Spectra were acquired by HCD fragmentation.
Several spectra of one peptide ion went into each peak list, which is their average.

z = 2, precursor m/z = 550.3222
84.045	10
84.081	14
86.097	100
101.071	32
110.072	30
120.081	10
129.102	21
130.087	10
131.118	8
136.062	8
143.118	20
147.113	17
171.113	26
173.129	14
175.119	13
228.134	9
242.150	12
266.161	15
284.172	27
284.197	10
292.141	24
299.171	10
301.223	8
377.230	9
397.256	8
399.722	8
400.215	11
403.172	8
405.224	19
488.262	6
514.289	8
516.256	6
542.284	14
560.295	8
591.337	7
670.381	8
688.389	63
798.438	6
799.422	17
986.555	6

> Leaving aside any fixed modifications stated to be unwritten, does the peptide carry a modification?
No modification to report.

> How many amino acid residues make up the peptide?
Peptide length = 10 residues.

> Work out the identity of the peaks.
y1+ +K (147.113), y2+ +H (284.172), y3+ +I (397.256), y5+ +GH (591.337), y6+ +P (688.389), y9+ +GIQ (986.555), b2+ +IG (171.113), b3+ +I (284.197), y1-H2O+ (129.102), y1-NH3+ (130.087), y2-H2O+ (266.161), a2+ (143.118), internal-IQ (242.150), internal-PGH (292.141), internal-GIQ (299.171), internal-PGHI (405.224), internal-PGHIH (542.284), immonium Q-NH3 (84.045), immonium K-NH3 (84.081), immonium L/I (86.097), immonium Q (101.071), immonium H (110.072)

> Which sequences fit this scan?
IGIQPGHIHK [99%]